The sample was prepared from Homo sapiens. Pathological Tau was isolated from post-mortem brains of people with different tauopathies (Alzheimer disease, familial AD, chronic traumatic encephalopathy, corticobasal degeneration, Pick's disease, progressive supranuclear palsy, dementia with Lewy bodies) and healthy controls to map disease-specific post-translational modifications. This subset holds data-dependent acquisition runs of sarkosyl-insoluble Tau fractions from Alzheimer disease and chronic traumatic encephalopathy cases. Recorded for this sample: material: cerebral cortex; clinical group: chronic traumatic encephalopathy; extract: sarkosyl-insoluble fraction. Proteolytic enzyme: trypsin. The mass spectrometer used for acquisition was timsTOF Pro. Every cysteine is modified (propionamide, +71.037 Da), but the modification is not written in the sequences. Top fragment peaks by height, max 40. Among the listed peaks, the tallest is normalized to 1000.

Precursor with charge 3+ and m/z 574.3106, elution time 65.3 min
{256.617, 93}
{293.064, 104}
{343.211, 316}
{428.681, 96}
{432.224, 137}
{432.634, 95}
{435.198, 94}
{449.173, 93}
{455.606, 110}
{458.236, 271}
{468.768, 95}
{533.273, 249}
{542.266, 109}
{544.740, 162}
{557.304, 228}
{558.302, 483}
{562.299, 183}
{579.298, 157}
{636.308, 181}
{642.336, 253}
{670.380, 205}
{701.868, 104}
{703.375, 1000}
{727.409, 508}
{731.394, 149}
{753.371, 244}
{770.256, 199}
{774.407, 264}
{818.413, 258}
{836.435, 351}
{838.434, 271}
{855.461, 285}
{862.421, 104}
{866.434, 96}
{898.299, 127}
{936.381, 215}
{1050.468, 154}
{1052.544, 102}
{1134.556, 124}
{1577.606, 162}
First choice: CSIHLQLQGLVDPAR, 99%
Mods: only the fixed ones
Theoretical neutral mass: 1719.9090 Da
Error: +0.5 ppm
Protein: Valine--tRNA ligase (VARS1, P26640)
Protein positions: 1185-1199
Residues the ladder does not order: C1-H4, L5-Q6, P13-R15
Fragment annotation: 343.211 = y3+ | 458.236 = y4+ | 557.304 = y5+ | 670.380 = y6+ | 727.409 = y7+ | 855.461 = y8+ | 256.617 = b4++ | 753.371 = b6+ | 838.434 = y8-NH3+